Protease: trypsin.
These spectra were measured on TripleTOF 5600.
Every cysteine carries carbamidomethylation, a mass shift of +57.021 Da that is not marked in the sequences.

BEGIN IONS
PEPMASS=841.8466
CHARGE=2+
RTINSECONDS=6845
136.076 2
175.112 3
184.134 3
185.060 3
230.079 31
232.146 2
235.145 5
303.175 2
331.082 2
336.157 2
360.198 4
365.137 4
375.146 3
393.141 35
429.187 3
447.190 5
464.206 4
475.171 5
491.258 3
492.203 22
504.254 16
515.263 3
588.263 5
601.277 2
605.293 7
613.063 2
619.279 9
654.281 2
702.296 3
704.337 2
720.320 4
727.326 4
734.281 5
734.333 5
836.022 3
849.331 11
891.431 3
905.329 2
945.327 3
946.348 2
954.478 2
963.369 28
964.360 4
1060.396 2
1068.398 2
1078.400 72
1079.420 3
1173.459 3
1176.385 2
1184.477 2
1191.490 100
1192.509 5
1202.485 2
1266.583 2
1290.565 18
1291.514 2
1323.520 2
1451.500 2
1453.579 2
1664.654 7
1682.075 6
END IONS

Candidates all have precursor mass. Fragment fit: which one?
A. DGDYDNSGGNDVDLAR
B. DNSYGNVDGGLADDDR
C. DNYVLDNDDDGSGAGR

C, namely DNYVLDNDDDGSGAGR. Matched b and y fragment ions: 0 for A, 2 for B and 16 for C.

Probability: 0.99
Fragment annotation:
* 1191.490 = y12
* 1078.400 = y11
* 393.141 = b3
* 230.079 = b2
* 963.369 = y10
* 492.203 = b4
* 1290.565 = y13
* 504.254 = y6
* 849.331 = y9
* 619.279 = y7
* 605.293 = b5
* 588.263 = b5-NH3
* 727.326 = y14(2+)
* 360.198 = y4
* 720.320 = b6
* 1173.459 = y12-H2O
* 702.296 = b6-H2O
* 136.076 = Y immonium
* 303.175 = y3
* 601.277 = y7-H2O
* 946.348 = y10-NH3
* 1060.396 = y11-H2O
* 1323.520 = b12